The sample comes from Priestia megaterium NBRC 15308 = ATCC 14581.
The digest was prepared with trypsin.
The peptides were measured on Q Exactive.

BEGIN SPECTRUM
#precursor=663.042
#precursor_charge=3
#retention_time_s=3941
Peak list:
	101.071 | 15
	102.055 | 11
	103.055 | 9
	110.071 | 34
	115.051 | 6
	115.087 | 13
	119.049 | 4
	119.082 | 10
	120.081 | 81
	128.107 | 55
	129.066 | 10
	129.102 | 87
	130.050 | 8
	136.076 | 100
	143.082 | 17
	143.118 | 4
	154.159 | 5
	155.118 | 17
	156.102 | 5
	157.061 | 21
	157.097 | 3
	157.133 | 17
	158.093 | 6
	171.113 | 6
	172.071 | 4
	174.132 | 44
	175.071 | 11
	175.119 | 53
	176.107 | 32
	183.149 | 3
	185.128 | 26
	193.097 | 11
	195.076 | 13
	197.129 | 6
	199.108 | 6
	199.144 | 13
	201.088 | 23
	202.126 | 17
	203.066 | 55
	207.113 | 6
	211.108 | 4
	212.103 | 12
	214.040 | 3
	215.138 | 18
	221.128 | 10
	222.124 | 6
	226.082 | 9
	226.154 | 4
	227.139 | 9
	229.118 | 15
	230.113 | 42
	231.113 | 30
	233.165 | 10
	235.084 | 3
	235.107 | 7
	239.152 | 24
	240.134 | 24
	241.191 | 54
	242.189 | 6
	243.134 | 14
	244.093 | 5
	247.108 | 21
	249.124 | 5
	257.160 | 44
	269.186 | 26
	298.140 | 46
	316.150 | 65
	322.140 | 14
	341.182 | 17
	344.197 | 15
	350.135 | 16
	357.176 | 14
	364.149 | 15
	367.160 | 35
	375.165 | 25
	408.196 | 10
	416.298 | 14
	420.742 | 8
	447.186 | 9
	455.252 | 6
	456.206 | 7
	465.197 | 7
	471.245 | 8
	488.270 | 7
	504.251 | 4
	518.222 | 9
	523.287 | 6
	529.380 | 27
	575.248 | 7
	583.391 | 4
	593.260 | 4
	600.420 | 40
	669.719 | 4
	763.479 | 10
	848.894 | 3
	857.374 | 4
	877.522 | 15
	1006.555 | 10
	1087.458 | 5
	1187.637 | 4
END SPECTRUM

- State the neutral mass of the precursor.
  (m/z − 1.00728) × 3 = 1986.104 Da.

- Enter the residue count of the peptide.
  Residue count: 17.

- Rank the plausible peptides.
  FTLVHNGVIENYAILKR
Posterior probability: 0.99

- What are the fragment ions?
  102.055	imm E
110.071	imm H
120.081	imm F
136.076	imm Y
158.093	y1-NH3
175.119	y1
221.128	a2
231.113	b2-H2O
249.124	b2
344.197	b3-H2O
357.176	internal IEN
408.196	internal VHNG
416.298	y3
529.380	y4
583.391	y5-NH3
600.420	y5
763.479	y6
877.522	y7
1006.555	y8

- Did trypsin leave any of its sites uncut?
  1 found, after K16.

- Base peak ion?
  That peak, m/z 136.076, is imm Y: the immonium ion of tyrosine.

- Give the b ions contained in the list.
  b2.